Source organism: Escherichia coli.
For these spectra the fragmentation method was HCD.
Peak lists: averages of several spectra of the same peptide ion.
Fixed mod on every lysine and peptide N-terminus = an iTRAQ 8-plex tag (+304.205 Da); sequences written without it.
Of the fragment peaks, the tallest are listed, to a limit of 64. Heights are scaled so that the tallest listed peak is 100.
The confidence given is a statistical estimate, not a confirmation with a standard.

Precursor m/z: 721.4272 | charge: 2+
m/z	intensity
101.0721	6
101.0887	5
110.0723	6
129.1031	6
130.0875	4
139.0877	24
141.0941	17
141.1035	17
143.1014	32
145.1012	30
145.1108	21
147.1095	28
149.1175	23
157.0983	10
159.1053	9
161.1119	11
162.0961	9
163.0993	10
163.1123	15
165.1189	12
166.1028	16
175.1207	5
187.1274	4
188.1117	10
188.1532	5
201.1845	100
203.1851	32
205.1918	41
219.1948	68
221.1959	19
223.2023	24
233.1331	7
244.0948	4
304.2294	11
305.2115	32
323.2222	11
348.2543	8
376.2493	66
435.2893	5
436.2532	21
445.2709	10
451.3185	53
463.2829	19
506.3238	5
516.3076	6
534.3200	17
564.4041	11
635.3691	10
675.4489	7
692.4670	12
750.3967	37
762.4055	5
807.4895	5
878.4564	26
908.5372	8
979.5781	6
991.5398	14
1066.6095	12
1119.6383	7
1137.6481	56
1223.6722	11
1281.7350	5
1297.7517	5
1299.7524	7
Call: ASATDQLK
Conf.: 0.99
PTMs: only the fixed ones | Chemical formula: C48[13C]14H108N16[15N]2O20 | Theoretical neutral mass: 1440.8398 Da | Matched intensity: 32% | Cleavages seen: 7 of 7 | From protein: ATP synthase subunit b (atpF, P0ABA0) | Location: 59-66 | Taxon: Escherichia coli
Matched peaks:
101.0721,imm Q
305.2115,intact tag
348.2543,a1
376.2493,b1
435.2893,a2
445.2709,b2-H2O
451.3185,y1
463.2829,b2
506.3238,a3
516.3076,b3-H2O
534.3200,b3
564.4041,y2
635.3691,b4
692.4670,y3
750.3967,b5
807.4895,y4
878.4564,b6
908.5372,y5
979.5781,y6
991.5398,b7
1066.6095,y7